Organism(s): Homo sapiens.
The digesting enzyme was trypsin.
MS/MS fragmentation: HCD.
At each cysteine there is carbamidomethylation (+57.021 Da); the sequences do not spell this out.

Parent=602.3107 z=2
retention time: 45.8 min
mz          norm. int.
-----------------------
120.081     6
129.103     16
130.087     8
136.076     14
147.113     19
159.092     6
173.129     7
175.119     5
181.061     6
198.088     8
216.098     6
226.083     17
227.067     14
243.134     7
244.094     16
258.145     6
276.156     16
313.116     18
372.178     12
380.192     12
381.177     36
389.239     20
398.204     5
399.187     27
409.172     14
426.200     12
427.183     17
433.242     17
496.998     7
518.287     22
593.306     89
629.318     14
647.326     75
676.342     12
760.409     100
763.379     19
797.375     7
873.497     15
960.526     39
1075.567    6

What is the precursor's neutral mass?
Take the m/z, subtract 1.00728, multiply what remains by 2, and you get 1202.607 Da.

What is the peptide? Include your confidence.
{"QN[+0.9840]SIIEELEK": "95%", "Q[+0.9840]NSIIEELEK": "5%"}

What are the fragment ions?
129.103 -> y1-18, 130.087 -> y1-17, 147.113 -> y1, 216.098 -> a2, 226.083 -> b2-18, 227.067 -> b2-17, 243.134 -> internal-IE, 244.094 -> b2, 258.145 -> y2-18, 276.156 -> y2, 313.116 -> b3-18, 372.178 -> internal-IEE, 389.239 -> y3, 426.200 -> b4-18, 427.183 -> b4-17, 518.287 -> y4, 593.306 -> parent-18^2, 629.318 -> y5-18, 647.326 -> y5, 760.409 -> y6, 797.375 -> b7-18, 873.497 -> y7, 960.526 -> y8, 1075.567 -> y9

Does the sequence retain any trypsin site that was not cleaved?
The peptide contains none.